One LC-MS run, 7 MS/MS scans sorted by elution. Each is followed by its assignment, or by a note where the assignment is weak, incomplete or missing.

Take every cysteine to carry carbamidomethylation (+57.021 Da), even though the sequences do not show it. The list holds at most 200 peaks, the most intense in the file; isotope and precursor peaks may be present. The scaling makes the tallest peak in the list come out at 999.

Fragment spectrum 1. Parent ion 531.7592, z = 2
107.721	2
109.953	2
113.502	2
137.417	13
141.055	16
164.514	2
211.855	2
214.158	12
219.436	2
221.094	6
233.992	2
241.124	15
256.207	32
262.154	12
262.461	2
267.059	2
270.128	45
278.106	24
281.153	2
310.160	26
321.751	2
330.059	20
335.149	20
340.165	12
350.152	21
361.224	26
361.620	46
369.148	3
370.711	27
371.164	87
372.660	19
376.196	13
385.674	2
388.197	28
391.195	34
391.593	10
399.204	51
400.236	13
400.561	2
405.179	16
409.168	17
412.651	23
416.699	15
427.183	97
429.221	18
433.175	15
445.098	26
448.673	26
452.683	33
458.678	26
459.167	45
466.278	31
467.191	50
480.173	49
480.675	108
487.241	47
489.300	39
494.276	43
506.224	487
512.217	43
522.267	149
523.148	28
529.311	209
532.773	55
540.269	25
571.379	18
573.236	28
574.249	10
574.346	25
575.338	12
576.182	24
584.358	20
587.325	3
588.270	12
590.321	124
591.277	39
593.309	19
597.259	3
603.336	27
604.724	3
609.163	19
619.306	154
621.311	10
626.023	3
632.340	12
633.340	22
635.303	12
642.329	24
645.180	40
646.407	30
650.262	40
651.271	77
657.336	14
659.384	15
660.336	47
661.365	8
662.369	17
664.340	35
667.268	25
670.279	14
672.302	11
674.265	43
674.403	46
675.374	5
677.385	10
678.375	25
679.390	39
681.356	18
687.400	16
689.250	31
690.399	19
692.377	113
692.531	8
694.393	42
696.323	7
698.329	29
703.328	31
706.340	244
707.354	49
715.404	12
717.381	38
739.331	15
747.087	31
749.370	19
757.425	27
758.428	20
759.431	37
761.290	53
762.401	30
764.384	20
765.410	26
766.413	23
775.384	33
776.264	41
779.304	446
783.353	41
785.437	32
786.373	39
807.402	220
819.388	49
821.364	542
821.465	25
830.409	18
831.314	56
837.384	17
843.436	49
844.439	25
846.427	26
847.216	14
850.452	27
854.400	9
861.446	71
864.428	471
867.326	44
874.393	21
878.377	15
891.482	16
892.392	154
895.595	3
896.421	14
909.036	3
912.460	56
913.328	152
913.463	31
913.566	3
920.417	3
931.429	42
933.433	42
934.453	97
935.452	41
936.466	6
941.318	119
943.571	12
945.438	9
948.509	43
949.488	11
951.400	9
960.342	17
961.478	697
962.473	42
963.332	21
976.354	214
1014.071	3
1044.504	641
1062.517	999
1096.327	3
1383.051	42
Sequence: QLDSIDESR
Est. probability: 0.95
Marked peaks: 214.158 a2+, 262.154 y2+, 310.160 y5++, 391.195 y3+, 427.183 b4-NH3+, 506.224 y4+, 540.269 b5-NH3+, 619.306 y5+, 706.340 y6+, 783.353 b7-H2O+, 821.364 y7+, 934.453 y8+, 935.452 y8+ iso1, 1062.517 prec+

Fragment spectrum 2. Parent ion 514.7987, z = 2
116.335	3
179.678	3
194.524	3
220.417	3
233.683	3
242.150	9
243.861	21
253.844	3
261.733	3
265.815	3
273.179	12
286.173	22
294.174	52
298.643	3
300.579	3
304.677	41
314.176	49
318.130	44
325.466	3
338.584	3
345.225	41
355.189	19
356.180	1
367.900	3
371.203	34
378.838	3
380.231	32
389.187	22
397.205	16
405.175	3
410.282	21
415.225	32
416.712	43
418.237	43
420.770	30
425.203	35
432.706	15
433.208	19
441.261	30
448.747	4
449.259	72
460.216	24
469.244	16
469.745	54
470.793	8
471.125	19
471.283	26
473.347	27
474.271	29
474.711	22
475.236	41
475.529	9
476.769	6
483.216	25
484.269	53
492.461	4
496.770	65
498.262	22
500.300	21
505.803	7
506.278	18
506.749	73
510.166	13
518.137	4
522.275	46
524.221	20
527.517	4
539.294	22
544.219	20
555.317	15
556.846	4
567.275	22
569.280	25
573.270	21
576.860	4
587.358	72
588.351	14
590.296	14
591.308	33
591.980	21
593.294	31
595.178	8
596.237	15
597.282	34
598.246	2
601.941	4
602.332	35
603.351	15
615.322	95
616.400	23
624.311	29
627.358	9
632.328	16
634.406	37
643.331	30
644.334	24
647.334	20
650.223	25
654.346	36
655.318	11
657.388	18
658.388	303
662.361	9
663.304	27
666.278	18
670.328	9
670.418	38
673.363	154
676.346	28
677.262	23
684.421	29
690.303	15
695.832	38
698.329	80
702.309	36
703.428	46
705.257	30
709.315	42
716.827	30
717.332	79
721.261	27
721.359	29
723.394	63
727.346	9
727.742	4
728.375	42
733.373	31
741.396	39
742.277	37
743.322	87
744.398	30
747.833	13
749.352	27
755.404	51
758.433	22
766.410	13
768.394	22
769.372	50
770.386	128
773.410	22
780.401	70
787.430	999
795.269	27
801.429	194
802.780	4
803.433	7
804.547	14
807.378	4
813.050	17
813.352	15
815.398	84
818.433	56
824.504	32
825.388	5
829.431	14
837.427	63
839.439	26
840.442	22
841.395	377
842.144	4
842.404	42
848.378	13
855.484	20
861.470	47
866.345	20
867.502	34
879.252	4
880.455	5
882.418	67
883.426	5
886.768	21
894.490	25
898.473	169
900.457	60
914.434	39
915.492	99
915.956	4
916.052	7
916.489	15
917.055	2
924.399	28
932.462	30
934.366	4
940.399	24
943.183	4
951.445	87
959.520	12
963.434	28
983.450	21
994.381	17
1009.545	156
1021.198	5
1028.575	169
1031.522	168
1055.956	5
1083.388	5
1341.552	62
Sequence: LQEAIEAVR
Est. probability: 0.85
Lower-ranked matches: none of these, 0.15
Marked peaks: 242.150 b2+, 294.174 y5++, 345.225 y3+, 425.203 b4-NH3+, 474.271 y4+, 506.278 prec-NH3++, 555.317 b5+, 587.358 y5+, 658.388 y6+, 755.404 b7+, 787.430 y7+, 837.427 b8-NH3+, 898.473 y8-NH3+, 915.492 y8+, 916.489 y8+ iso1, 1028.575 prec+

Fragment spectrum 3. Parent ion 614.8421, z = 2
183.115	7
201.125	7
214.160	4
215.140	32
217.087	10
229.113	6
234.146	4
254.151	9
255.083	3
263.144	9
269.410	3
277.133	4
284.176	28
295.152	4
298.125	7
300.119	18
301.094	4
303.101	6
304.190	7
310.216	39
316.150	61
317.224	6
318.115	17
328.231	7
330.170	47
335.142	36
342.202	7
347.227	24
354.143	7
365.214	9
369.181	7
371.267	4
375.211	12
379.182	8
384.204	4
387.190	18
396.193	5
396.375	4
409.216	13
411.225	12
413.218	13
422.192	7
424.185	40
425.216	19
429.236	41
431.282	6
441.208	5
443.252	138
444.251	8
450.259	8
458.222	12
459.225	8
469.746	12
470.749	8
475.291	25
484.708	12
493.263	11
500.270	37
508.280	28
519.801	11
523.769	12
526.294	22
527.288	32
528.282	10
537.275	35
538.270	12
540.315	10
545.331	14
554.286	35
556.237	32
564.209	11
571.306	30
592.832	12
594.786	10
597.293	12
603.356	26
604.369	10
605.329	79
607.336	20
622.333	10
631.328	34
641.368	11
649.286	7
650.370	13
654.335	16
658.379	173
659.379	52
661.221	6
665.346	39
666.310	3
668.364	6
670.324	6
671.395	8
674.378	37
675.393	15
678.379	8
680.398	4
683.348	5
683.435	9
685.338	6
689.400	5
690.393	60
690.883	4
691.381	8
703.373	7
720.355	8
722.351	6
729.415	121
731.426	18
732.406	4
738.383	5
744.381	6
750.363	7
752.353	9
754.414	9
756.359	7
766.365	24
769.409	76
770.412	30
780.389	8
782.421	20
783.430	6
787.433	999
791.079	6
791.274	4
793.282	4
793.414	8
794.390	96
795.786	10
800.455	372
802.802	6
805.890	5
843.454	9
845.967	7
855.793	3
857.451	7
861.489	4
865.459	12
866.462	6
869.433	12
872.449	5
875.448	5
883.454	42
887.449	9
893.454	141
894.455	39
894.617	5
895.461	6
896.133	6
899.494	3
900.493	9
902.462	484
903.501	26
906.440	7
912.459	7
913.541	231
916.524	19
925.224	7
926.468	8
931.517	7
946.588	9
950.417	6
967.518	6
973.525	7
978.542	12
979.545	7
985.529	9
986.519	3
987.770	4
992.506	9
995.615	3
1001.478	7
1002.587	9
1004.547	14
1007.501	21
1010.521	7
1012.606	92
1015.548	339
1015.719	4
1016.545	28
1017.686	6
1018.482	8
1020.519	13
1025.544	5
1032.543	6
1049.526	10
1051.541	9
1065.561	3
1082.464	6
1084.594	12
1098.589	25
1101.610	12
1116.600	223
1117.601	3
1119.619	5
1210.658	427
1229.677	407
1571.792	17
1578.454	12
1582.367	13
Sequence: SEVIAAPVSEVK
Est. probability: 0.80
Lower-ranked matches: none of these, 0.20
Marked peaks: 316.150 b3+, 365.214 y7++, 411.225 b4-H2O+, 429.236 b4+, 500.270 b5+, 571.306 b6+, 658.379 y6+, 659.379 y6+ iso1, 668.364 b7+, 729.415 y7+, 800.455 y8+, 913.541 y9+, 1012.606 y10+
Looks chimeric with: QPSQLELDVAK/2 at m/z 614.33, with 441.208 b4+, 545.331 y5+, 674.378 y6+, 1010.521 b9+

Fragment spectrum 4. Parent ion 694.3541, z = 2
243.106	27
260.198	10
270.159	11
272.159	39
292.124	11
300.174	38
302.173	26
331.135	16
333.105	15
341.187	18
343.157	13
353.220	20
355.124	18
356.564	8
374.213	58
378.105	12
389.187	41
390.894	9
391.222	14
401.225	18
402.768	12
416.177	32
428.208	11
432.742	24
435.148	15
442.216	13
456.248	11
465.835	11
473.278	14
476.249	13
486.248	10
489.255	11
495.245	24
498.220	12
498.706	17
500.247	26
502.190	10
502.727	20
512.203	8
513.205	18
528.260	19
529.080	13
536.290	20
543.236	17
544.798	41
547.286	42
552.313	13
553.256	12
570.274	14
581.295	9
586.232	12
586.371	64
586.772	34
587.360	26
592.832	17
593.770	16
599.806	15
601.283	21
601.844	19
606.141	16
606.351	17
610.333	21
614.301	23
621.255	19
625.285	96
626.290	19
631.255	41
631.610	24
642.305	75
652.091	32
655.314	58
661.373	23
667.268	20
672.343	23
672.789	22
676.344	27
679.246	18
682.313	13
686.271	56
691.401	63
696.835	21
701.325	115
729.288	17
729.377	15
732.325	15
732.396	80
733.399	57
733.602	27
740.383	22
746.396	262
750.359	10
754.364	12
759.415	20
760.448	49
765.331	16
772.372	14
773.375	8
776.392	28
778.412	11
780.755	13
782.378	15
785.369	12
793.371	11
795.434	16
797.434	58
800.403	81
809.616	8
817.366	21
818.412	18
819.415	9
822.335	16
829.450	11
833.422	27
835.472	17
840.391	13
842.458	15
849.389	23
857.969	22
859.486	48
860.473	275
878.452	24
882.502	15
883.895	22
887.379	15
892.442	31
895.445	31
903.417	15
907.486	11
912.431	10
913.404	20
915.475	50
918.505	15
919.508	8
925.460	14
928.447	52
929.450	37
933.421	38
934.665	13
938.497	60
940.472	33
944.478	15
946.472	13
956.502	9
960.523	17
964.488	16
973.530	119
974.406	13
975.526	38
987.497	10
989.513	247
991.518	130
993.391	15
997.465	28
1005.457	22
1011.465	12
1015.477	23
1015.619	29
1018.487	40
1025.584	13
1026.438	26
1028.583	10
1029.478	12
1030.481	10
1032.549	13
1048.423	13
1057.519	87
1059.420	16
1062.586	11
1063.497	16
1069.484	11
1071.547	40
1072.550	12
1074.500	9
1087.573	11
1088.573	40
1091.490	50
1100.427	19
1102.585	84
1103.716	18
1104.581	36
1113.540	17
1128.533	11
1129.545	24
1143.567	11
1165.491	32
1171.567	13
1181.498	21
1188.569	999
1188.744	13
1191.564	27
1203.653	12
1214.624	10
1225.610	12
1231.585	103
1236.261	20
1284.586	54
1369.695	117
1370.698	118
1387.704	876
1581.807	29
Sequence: GVEENLCVIQAR
Est. probability: 0.85
Lower-ranked matches: none of these, 0.15
Marked peaks: 374.213 y3+, 512.203 b5-NH3+, 586.371 y5+, 625.285 b6-NH3+, 626.290 b6-NH3+ iso1, 642.305 b6+, 729.377 y6-NH3+, 746.396 y6+, 842.458 y7-NH3+, 859.486 y7+, 956.502 y8-NH3+, 973.530 y8+, 997.465 b9-NH3+, 1102.585 y9+, 1387.704 prec+

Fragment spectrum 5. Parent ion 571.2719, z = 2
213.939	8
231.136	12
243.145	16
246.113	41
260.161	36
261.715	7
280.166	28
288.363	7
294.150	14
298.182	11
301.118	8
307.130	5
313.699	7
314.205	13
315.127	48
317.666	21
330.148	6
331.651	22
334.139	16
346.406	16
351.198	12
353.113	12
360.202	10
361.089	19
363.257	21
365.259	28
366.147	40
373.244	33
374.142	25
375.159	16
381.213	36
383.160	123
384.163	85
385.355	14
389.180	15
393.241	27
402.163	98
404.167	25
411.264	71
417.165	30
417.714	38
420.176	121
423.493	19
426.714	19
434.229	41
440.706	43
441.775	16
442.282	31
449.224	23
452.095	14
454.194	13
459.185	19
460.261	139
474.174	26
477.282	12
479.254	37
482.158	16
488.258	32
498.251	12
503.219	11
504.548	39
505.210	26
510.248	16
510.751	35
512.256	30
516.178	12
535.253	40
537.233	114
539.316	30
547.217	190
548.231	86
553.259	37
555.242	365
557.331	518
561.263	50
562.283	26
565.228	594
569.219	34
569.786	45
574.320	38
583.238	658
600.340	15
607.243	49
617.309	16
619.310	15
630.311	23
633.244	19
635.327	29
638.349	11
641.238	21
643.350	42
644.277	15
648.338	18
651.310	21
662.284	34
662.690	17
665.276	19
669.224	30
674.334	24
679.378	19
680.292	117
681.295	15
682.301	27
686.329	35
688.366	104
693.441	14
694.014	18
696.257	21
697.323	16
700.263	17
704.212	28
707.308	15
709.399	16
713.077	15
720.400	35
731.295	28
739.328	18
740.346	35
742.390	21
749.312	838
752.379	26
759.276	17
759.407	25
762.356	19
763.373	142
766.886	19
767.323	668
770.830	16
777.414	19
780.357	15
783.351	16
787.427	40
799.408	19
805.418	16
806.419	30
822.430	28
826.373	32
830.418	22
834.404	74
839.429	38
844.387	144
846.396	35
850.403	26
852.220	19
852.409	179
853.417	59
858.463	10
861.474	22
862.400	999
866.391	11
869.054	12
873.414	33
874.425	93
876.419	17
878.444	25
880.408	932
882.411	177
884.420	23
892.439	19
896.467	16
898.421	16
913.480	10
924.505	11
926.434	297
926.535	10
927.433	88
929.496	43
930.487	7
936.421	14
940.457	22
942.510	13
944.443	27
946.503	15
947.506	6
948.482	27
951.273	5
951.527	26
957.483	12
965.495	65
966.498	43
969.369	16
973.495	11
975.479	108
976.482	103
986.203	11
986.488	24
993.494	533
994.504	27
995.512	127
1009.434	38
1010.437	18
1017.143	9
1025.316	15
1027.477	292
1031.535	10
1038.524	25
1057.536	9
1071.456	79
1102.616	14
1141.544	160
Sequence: no confident match

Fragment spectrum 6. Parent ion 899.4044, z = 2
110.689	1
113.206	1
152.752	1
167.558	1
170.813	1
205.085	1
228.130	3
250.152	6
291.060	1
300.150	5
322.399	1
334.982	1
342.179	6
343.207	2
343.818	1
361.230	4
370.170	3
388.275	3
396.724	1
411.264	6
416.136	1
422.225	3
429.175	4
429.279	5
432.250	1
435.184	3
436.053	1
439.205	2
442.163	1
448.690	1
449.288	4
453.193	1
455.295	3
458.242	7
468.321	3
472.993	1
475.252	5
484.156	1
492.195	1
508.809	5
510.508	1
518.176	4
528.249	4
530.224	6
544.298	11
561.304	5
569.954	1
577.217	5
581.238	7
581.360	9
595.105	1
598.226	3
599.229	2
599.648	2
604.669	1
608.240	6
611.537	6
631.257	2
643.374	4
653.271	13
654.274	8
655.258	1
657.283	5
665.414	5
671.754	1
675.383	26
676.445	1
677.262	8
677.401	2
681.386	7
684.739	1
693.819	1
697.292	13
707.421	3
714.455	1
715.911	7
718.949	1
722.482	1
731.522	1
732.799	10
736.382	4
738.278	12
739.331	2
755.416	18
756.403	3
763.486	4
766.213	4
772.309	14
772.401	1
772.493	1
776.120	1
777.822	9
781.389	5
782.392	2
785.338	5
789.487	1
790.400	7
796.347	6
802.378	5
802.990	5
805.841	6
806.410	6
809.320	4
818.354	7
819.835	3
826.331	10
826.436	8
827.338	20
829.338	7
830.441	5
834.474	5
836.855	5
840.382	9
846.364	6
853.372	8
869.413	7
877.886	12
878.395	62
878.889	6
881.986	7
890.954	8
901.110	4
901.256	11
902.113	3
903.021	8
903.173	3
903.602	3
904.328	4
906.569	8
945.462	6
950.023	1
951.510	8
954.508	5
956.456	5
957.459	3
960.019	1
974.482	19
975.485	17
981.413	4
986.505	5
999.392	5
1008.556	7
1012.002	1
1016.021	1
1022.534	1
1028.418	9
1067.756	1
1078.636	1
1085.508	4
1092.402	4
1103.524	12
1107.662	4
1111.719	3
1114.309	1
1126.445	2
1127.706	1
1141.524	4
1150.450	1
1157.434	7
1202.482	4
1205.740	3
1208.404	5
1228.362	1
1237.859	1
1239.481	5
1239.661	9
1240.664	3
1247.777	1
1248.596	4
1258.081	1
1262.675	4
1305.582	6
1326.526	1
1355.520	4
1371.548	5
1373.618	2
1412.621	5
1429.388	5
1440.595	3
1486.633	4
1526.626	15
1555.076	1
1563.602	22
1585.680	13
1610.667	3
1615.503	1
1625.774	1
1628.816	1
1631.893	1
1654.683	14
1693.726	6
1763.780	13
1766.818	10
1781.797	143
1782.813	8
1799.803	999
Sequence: not identified

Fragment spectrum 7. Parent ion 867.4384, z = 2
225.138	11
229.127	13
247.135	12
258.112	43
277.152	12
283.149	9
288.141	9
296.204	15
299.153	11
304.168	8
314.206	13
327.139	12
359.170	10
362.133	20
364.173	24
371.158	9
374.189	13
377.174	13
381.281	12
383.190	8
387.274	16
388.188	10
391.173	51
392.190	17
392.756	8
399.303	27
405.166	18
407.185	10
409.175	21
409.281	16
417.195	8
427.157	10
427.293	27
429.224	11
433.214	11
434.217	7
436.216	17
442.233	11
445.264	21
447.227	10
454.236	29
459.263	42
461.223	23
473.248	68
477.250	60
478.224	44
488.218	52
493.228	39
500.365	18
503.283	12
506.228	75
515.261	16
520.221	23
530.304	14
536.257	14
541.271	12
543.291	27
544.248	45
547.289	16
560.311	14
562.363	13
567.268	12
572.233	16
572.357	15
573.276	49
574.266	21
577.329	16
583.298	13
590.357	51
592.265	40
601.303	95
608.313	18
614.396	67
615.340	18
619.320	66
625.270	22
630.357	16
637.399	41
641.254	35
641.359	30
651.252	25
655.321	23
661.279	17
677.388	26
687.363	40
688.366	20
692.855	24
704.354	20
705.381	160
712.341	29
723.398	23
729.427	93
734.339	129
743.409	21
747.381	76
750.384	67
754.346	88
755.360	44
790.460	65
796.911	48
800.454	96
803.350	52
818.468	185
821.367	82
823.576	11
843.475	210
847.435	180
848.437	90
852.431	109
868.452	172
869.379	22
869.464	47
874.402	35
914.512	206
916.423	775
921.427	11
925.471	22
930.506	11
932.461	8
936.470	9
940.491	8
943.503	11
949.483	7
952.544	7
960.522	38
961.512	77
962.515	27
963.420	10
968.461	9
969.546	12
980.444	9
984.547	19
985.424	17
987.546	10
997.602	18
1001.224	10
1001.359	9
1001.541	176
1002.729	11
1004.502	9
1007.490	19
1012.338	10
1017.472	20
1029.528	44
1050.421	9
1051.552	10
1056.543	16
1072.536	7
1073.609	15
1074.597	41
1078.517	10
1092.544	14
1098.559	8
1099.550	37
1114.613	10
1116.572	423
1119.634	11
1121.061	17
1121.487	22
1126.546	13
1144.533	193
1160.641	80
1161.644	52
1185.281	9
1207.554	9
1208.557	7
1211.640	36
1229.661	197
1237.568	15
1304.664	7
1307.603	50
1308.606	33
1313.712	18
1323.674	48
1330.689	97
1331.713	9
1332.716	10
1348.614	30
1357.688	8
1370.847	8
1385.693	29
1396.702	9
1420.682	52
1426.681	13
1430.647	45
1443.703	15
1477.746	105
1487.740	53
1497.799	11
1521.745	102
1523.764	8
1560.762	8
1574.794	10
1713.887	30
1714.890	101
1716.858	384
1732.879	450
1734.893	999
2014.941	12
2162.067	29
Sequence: VLTLYDIPM[Oxidation]EPAEAR
Est. probability: 0.90
Marked peaks: 314.206 b3+, 409.281 b4-H2O+, 427.293 b4+, 493.228 internal TLYD, 515.261 y9++, 543.291 y5+, 562.363 a5+, 590.357 b5+, 677.388 a6+, 705.381 b6+, 800.454 b7-H2O+, 818.468 b7+, 916.423 y8+, 1144.533 y10+, 1307.603 y11+, 1308.606 y11+ iso1, 1420.682 y12+

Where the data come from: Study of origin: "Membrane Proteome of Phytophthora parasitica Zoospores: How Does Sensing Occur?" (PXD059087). Species: Phytophthora nicotianae. The study asks which membrane proteins of Phytophthora parasitica zoospores could mediate environmental sensing, and whether they are polarized between flagella and cell body. Flagella and cell bodies were separated by vortexing, enriched for membrane proteins, gel-fractionated into bands and analysed by label-free LC-MS/MS in four biological replicates per fraction. Proteolysis: trypsin. The instrument was timsTOF Pro.